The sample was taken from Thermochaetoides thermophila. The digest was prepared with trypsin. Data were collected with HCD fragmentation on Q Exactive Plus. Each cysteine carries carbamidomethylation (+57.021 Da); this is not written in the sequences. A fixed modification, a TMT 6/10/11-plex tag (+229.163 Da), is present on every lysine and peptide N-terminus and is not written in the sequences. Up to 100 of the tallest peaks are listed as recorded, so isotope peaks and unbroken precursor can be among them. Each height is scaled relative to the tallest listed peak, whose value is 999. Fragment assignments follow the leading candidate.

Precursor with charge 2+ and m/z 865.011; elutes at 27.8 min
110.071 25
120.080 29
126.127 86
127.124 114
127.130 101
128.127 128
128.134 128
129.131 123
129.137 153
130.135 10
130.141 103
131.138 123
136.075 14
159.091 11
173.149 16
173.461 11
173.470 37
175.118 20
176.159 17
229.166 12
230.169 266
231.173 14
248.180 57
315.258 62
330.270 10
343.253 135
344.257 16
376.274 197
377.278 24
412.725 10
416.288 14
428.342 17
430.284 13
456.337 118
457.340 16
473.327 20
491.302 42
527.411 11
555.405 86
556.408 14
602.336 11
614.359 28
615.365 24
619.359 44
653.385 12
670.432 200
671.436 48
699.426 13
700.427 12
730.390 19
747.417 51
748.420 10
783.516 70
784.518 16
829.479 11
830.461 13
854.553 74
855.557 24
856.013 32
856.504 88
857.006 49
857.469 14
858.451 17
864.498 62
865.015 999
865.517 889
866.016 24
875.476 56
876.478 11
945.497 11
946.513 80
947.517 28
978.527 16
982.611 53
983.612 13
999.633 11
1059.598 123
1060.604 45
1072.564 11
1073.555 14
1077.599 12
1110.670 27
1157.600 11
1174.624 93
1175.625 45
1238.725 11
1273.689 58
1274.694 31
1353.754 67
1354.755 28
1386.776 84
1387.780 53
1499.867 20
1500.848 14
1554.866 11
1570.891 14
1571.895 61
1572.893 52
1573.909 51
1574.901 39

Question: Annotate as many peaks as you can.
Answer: 376.274 y1 | 491.302 y2 | 619.359 y3 | 747.417 y4 | 875.476 y5 | 946.513 y6 | 1059.598 y7 | 1174.624 y8 | 1273.689 y9 | 1386.776 y10 | 343.253 b1 | 456.337 b2 | 555.405 b3 | 670.432 b4 | 783.516 b5 | 854.553 b6 | 982.611 b7 | 1110.670 b8 | 1238.725 b9 | 1353.754 b10 | 602.336 y3-NH3 | 730.390 y4-NH3 | 857.469 y5-H2O | 858.451 y5-NH3 | 1157.600 y8-NH3 | 315.258 a1 | 428.342 a2 | 527.411 a3 | 856.013 p-H2O(2+) | 856.504 p-NH3(2+) | 865.015 p(2+) | 230.169 intact tag | 126.127 reporter | 127.124 reporter | 127.130 reporter | 128.127 reporter | 128.134 reporter | 129.131 reporter | 129.137 reporter | 130.135 reporter | 130.141 reporter | 131.138 reporter | 231.173 intact tag isotope | 344.257 b1 isotope | 377.278 y1 isotope | 457.340 b2 isotope | 556.408 b3 isotope | 671.436 b4 isotope | 748.420 y4 isotope | 784.518 b5 isotope | 855.557 b6 isotope | 857.006 p-NH3(2+) isotope | 865.517 p(2+) isotope | 866.016 p(2+) 2nd isotope | 876.478 y5 isotope | 947.517 y6 isotope | 983.612 b7 isotope | 1060.604 y7 isotope | 1175.625 y8 isotope | 1274.694 y9 isotope | 1354.755 b10 isotope | 1387.780 y10 isotope

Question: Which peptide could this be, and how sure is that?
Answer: {"ILVDLAQQQDK": "high, 99%"}